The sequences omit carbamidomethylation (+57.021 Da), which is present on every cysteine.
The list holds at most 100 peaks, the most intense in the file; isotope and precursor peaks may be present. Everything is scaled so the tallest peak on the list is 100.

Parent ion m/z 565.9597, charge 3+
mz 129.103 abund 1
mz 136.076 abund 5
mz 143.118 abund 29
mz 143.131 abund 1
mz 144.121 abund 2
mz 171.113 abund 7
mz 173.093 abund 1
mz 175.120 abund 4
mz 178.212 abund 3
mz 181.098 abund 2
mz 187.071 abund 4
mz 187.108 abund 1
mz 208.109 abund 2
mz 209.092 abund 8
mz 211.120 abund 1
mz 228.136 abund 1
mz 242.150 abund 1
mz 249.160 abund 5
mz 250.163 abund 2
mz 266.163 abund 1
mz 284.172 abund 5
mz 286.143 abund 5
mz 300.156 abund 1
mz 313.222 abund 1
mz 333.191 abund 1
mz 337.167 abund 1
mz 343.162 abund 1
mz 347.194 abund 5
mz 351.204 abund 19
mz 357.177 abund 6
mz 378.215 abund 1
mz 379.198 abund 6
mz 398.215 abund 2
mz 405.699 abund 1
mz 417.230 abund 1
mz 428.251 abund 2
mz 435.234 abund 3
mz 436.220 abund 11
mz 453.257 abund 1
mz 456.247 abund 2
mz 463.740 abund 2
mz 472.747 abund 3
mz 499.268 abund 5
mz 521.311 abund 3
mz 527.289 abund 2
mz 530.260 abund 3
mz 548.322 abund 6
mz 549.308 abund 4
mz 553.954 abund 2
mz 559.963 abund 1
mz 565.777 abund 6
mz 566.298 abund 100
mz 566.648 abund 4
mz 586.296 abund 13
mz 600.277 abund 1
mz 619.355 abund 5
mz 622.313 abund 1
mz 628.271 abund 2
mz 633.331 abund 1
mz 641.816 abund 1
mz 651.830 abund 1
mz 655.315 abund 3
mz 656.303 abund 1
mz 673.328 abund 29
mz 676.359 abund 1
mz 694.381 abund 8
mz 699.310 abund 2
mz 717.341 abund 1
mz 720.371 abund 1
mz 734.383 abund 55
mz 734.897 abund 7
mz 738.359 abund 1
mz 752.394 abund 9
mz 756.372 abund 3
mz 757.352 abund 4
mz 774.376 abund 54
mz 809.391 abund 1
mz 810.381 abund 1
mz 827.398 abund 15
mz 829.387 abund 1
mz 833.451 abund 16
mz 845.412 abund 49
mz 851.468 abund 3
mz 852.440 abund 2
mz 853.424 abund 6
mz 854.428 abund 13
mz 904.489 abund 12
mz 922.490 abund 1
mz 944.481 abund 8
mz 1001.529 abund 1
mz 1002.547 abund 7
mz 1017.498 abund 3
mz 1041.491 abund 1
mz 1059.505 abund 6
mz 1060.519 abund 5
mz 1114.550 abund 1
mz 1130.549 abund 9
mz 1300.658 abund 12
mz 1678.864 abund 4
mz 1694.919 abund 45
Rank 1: QPGIGIADVATSSTNHK
Confidence in the match: 99%
Alternatives: n/a
Modifications: none
Formula: C71H118N22O26
Calculated mass: 1694.8588 Da
Matched intensity: 59%
Bond coverage: 12 of 16
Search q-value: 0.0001
Fragment matches: 734.383 -> b8-H2O | 774.376 -> y7 | 845.412 -> y8 | 673.328 -> y6 | 143.118 -> GI-CO internal | 833.451 -> b9-H2O | 827.398 -> y8-H2O | 586.296 -> y5 | 1300.658 -> y13 | 904.489 -> b10-H2O | 436.220 -> b5-NH3 | 1130.549 -> y11 | 752.394 -> b8 | 209.092 -> b2-NH3 | 944.481 -> y9 | 171.113 -> GI internal | 357.177 -> GIAD internal | 379.198 -> b4-NH3 | 548.322 -> b6-H2O | 1059.505 -> y10 | 284.172 -> y2 | 619.355 -> b7-H2O | 499.268 -> y4 | 286.143 -> ADV internal | 549.308 -> b6-NH3 | 757.352 -> y7-NH3 | 187.071 -> AD internal | 756.372 -> y7-H2O | 435.234 -> b5-H2O | 851.468 -> b9 | 655.315 -> y6-H2O | 530.260 -> y10 2+ | 472.747 -> y9 2+ | 144.121 -> GI-CO internal isotope | 398.215 -> y3 | 208.109 -> b2-H2O | 463.740 -> y9-H2O 2+ | 559.963 -> precursor-H2O 3+ | 300.156 -> IAD internal | 228.136 -> GIG internal | 337.167 -> y6 2+ | 656.303 -> y6-NH3 | 173.093 -> AT internal | 641.816 -> y13-H2O 2+ | 266.163 -> y2-H2O | 242.150 -> GIA internal | 922.490 -> b10 | 129.103 -> y1-H2O | 378.215 -> b4-H2O | 622.313 -> y12 2+ | 1041.491 -> y10-H2O

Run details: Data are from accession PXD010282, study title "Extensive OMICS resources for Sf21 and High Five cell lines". Organisms in this study: Spodoptera frugiperda and Trichoplusia ni. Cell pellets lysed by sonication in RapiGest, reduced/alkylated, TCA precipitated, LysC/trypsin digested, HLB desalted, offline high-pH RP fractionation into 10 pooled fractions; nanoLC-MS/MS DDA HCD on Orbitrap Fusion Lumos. Conditions of this sample: strain: High Five; material: cells; extract: tryptic peptides, high pH reversed-phase prefractionated; method: MaxQuant Andromeda peak list, HCD FTMS. Proteolysis: trypsin. Fragments with a clear isotope pattern were recalculated as singly charged ions.